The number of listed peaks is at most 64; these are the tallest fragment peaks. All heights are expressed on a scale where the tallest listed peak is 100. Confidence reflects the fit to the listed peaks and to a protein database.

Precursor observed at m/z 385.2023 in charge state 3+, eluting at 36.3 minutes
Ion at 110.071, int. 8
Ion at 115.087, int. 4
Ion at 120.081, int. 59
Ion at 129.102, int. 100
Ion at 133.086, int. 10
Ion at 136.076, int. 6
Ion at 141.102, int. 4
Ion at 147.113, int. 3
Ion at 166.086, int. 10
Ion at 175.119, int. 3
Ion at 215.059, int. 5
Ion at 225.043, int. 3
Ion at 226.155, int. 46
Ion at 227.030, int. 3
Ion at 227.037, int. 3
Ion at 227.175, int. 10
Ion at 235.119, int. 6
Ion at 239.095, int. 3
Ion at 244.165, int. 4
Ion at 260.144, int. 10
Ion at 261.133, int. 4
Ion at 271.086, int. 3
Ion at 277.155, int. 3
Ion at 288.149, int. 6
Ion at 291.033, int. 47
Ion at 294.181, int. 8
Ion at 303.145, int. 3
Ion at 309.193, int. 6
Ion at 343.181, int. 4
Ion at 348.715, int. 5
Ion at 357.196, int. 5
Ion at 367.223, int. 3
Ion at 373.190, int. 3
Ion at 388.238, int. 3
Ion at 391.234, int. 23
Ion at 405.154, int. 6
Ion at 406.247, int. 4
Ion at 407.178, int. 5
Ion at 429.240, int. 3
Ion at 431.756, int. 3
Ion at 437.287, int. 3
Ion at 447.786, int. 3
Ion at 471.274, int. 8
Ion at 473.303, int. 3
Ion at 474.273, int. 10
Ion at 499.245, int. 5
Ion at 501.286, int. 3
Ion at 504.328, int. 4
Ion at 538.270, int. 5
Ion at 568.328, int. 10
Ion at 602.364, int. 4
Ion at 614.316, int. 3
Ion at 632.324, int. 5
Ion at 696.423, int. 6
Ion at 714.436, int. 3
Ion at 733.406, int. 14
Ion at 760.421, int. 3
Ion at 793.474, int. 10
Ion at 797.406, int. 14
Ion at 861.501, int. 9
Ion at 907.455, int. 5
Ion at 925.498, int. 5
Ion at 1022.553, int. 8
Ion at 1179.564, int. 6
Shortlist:
#1 MPKMKM[+15.9949]PKF (confidence 80%)
#2 MPKM[+15.9949]KMPKF (confidence 15%)
These differ only in where the modification sits.
From protein: Neuroblast differentiation-associated protein AHNAK (AHNAK, Q09666); Species: Homo sapiens; Measured neutral mass: 1152.585 Da
Peak identities (best match):
166.09 → y1
294.18 → y2
391.23 → y3
538.27 → y4
797.41 → y6
925.50 → y7
1022.55 → y8
357.20 → b3
277.16 → y2-NH3
474.27 → y4-CH4SO
602.36 → y5-CH4SO
733.41 → y6-CH4SO
861.50 → y7-CH4SO
373.19 → internal KM[+15.9949]P
388.24 → internal KMK
407.18 → internal MKM[+15.9949]
501.29 → internal KM[+15.9949]PK
632.32 → internal PKMKM[+15.9949]
120.08 → imm F

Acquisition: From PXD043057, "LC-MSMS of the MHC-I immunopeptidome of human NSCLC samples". Organism of origin: Homo sapiens. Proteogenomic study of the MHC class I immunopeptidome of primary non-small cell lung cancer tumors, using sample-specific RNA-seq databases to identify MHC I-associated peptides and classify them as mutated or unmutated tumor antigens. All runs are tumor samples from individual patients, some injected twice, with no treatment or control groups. Proteolytic digestion was not part of the sample preparation. The spectra were recorded on orbitrap.